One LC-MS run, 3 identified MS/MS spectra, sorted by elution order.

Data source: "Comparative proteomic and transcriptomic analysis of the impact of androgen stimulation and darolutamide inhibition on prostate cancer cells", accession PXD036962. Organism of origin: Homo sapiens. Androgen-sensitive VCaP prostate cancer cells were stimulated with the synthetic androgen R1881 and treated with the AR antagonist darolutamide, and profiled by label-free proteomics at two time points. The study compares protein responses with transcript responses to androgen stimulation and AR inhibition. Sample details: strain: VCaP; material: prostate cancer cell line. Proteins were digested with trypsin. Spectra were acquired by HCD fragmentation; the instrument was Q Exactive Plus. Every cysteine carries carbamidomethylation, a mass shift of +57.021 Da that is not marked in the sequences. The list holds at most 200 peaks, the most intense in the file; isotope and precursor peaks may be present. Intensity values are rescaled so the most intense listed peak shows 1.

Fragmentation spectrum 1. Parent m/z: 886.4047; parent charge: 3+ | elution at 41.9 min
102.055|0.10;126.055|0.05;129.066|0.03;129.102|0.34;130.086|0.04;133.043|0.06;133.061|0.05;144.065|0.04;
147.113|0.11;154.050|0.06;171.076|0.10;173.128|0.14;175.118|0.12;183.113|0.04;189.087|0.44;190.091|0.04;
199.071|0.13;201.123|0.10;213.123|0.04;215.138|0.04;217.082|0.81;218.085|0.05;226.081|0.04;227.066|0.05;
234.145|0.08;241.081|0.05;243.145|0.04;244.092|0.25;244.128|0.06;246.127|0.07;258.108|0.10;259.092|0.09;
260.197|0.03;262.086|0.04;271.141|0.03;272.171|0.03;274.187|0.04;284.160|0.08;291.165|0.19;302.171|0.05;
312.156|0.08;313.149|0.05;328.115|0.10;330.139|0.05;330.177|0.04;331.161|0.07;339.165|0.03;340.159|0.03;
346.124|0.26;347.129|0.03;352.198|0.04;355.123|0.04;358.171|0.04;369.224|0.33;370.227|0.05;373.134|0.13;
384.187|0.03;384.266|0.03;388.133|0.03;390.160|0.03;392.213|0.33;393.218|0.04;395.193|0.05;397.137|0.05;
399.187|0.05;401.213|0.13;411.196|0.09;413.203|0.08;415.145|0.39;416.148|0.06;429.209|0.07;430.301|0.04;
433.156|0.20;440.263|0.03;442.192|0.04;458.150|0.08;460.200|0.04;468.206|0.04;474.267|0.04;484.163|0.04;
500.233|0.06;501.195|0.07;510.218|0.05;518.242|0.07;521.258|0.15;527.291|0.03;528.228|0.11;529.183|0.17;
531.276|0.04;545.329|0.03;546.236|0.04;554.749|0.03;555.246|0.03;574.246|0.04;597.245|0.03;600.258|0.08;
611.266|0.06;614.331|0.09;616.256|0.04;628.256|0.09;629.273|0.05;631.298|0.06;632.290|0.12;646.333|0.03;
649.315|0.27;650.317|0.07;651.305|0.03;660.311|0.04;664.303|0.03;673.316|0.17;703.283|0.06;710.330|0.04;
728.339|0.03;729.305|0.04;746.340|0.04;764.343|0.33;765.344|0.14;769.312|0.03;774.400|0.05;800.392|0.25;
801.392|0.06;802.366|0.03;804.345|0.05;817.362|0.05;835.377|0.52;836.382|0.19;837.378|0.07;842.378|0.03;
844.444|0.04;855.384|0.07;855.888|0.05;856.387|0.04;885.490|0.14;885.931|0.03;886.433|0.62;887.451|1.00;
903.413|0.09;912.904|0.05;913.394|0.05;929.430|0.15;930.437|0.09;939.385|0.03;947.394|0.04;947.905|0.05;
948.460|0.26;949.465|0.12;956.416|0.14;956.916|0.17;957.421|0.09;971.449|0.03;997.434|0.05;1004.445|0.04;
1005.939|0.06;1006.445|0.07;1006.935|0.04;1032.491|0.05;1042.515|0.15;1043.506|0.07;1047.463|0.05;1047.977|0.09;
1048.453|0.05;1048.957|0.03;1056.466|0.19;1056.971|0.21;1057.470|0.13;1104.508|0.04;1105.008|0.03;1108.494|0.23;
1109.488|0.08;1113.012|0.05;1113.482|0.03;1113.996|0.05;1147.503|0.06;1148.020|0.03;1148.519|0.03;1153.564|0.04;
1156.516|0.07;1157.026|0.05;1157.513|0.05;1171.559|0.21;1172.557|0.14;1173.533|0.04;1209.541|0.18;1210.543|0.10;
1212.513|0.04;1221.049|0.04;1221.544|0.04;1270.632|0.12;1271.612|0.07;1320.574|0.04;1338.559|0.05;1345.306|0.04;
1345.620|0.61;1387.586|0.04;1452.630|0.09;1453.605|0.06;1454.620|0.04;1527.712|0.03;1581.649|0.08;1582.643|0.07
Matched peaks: 102.06: imm E; 129.10: y1-H2O; 130.09: y1-NH3; 133.04: imm C(cam); 147.11: y1; 173.13: internal SI-CO; 183.11: internal SI-H2O; 189.09: a2; 190.09: a2 13C; 199.07: b2-H2O; 201.12: internal SI; 215.14: internal IT; 217.08: b2; 218.09: b2 13C; 226.08: internal EN-H2O; 234.15: y2; 241.08: internal EE-H2O; 244.09: internal EN; 244.13: internal DK; 258.11: internal QE; 259.09: internal EE; 262.09: internal TC; 284.16: internal SIT-H2O; 291.17: y3; 302.17: internal SIT; 313.15: internal SDK-H2O; 328.12: b3-H2O; 331.16: internal SDK; 346.12: b3; 347.13: b3 13C; 355.12: internal ENE-H2O; 373.13: internal ENE; 392.21: y4; 393.22: y4 13C; 415.15: b4-H2O; 416.15: b4-H2O 13C; 433.16: b4; 460.20: internal SDKE; 518.24: a5; 521.26: y5; 528.23: b5-H2O; 546.24: b5; 554.75: y10++; 555.25: y10++ 13C; 629.27: b6-H2O; 631.30: y6-H2O; 632.29: y6-NH3; 649.32: y6; 650.32: y6 13C; 728.34: b7-H2O; 746.34: y7-H2O; 764.34: y7; 765.34: y7 13C; 817.36: y8-H2O; 835.38: y8; 836.38: y8 13C; 837.38: y8 13C2; 855.38: y15++; 855.89: y15++ 13C; 856.39: y15++ 13C2; 912.90: y16++; 947.91: y17-NH3++; 948.46: y9; 949.47: y9 13C; 956.42: y17++; 956.92: y17++ 13C; 957.42: y17++ 13C2; 997.43: y18-NH3++; 1005.94: y18++; 1006.45: y18++ 13C; 1047.46: y19-H2O++; 1056.47: y19++; 1056.97: y19++ 13C; 1057.47: y19++ 13C2; 1104.51: y20-NH3++; 1105.01: y20-NH3++ 13C; 1108.49: y10; 1109.49: y10 13C; 1113.01: y20++; 1148.02: y21-NH3++; 1148.52: y21-NH3++ 13C; 1156.52: y21++; 1157.03: y21++ 13C; 1209.54: y11; 1210.54: y11 13C; 1212.51: b22++; 1221.05: y22++; 1221.54: y22++ 13C; 1320.57: y12-H2O; 1452.63: y13; 1581.65: y14; 1582.64: y14 13C
Top hit: SEESITVSDKENETCLADQETGSK - 0.90
Monoisotopic mass: 2656.1658 Da
Species: Homo sapiens
Precursor neutral mass: 2656.192 Da

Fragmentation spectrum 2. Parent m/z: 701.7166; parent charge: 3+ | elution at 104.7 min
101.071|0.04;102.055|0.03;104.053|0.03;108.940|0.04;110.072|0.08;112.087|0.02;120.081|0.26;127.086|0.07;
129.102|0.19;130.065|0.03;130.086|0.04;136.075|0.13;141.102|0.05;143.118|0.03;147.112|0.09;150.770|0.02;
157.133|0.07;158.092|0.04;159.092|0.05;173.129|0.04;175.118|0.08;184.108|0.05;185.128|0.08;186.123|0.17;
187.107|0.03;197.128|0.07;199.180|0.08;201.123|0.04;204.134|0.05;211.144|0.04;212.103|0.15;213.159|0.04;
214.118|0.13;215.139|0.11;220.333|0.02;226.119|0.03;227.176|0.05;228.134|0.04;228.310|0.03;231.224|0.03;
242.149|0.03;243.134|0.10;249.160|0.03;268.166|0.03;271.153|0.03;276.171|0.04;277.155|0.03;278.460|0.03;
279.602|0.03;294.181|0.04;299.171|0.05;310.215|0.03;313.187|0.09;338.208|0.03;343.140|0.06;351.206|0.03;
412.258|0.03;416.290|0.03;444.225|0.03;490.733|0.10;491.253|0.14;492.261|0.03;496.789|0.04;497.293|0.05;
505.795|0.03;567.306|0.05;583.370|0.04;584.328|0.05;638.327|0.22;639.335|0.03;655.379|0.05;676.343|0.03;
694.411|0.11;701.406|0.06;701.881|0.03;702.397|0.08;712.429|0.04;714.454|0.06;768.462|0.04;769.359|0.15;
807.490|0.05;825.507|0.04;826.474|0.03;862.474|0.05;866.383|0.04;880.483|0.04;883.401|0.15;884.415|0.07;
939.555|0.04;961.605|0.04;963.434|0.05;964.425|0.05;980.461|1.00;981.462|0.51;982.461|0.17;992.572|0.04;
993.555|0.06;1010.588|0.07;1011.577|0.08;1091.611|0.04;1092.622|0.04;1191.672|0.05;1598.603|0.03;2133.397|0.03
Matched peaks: 102.06: a1; 104.05: imm M; 112.09: imm R-NH3; 120.08: imm F; 157.13: internal AL-CO; 158.09: y1-NH3; 175.12: y1; 184.11: internal PN-CO; 185.13: internal AL; 199.18: internal LI-CO; 211.14: internal LP; 212.10: internal PN; 215.14: a2; 227.18: internal LI; 228.13: internal LN; 243.13: b2; 276.17: y2; 299.17: internal LNA; 338.21: b3-H2O; 343.14: internal PNM; 412.26: internal LLNA; 490.73: y8++; 491.25: y4; 492.26: y4 13C; 496.79: b9-H2O++; 497.29: b9-NH3++; 505.80: b9++; 638.33: y5; 639.34: y5 13C; 694.41: b6-H2O; 712.43: b6; 769.36: y6; 807.49: b7-H2O; 825.51: b7; 866.38: y7-NH3; 883.40: y7; 939.56: b8; 963.43: y8-NH3; 980.46: y8; 981.46: y8 13C; 982.46: y8 13C2; 992.57: b9-H2O; 993.56: b9-NH3; 1010.59: b9
Top hit: ELIKDLLNALPNMFTNTR - 0.99
Monoisotopic mass: 2102.1194 Da
Species: Homo sapiens
Precursor neutral mass: 2102.128 Da

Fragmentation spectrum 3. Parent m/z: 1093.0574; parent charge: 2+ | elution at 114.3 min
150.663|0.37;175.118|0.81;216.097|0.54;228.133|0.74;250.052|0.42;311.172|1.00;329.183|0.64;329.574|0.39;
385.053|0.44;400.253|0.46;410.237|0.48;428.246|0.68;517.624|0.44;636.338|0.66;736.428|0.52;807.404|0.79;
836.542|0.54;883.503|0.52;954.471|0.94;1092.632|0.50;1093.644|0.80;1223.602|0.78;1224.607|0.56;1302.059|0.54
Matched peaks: 175.12: y1; 216.10: internal NT; 228.13: b2; 311.17: b3-H2O; 329.18: b3; 400.25: a4; 410.24: b4-H2O; 428.25: b4; 636.34: y5; 807.40: y7; 954.47: y8; 1223.60: y11-CH4SO; 1224.61: y11-CH4SO 13C
Top hit: LNTVLDELSM[Oxidation]VFGNSFQVR - 0.90
Monoisotopic mass: 2184.0885 Da
Species: Homo sapiens
Precursor neutral mass: 2184.100 Da